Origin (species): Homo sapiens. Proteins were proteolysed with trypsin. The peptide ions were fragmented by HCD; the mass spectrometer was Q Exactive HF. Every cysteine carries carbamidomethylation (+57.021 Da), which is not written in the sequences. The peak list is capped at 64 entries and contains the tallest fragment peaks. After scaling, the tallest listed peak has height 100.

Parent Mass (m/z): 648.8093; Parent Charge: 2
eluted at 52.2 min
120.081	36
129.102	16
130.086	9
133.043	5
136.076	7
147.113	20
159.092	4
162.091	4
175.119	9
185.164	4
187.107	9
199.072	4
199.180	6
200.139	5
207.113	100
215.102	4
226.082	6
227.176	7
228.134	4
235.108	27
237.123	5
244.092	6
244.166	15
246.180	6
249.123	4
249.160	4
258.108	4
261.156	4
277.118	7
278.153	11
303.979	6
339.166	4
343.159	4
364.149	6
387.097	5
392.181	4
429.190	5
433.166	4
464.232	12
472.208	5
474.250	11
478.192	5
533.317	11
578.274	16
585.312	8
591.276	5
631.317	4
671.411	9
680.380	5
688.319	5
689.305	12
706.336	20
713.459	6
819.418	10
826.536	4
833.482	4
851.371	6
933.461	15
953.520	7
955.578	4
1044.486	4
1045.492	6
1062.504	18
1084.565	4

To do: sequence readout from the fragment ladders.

Precursor m/z = 648.8093, charge = 2+, neutral mass = 1295.604 Da.

Take water plus a proton (19.018) as the start and read the y series from the C-terminus:
y1 147.113: +128.095 = K
y2 278.153: +131.040 = M
y3 464.232: +186.079 = W
y4 578.274: +114.042 = N
y5 706.336: +128.062 = Q
y6 819.418: +113.082 = L/I
y7 933.461: +114.043 = N
y8 1062.504: +129.043 = E
Spacing between the final y ion and MH+: 234.11 = a gap, perhaps A + Y, or F + S, or H + P

b ions: N-terminus first, starting mass one proton (1.007):
b2 235.108: +234.101 = a gap, perhaps A + Y, or F + S, or H + P
b3 364.149: +129.041 = E
b4 478.192: +114.043 = N
b5 591.276: +113.084 = L/I

Reading, N- to C-terminus: (234.101 Da)ENLQNWMK (unresolved stretches are given as masses). Mass does not tell L from I, so L stands for either.

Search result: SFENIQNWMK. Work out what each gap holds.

- SF: calculated 234.100, observed 234.101
The peptide's calculated mass is 1295.597 Da.

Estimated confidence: 99%
What each peak is: y1 = 147.113, y2 = 278.153, y3 = 464.232, y4 = 578.274, y5 = 706.336, y6 = 819.418, y7 = 933.461, y8 = 1062.504, b2 = 235.108, b3 = 364.149, b4 = 478.192, b5 = 591.276, y1-18 = 129.102, y1-17 = 130.086, y5-17 = 689.305, y8-18 = 1044.486, a2 = 207.113, int NI-28 = 200.139, int EN-18 = 226.082, int NI = 228.134, int EN = 244.092, int FE-28 = 249.123, int FE = 277.118, int QNW = 429.190, Imm-F = 120.081, Imm-W = 159.092